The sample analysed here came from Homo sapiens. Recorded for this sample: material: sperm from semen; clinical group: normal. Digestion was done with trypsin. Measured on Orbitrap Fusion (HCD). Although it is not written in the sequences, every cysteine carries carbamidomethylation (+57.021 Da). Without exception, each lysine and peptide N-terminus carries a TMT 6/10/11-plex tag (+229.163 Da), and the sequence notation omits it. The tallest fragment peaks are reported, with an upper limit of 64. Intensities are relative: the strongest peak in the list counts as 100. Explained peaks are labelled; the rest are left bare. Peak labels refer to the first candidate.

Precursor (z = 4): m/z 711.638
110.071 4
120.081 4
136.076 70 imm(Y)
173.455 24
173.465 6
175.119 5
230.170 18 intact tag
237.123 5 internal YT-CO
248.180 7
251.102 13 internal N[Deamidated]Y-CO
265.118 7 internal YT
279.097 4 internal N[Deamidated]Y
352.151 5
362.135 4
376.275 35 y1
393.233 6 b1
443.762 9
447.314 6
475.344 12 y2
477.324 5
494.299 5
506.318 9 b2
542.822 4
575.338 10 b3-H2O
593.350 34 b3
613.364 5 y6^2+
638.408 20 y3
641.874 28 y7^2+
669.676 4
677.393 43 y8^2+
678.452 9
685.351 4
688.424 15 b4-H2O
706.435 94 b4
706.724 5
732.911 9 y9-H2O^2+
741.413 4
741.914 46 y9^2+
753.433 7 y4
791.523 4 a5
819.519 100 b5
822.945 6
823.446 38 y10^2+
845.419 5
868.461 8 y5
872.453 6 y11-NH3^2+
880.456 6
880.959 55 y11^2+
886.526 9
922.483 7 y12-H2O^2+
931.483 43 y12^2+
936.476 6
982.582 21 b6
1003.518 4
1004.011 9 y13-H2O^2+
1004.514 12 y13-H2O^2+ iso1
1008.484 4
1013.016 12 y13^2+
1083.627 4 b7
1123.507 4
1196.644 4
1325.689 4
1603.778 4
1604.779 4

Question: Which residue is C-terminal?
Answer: Lysine (K)

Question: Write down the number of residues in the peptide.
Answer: The peptide is 18 residues long.

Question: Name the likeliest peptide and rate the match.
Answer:
* YISLIYTN[Deamidated]YEAGKDDYVK | near certain

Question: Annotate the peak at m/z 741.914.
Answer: Peak at m/z 741.914, assigned y9^2+: the last 9 residues (EAGKDDYVK), charge 2+.

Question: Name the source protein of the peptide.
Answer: Glutathione S-transferase P (GSTP1, P09211), residues 104 to 121.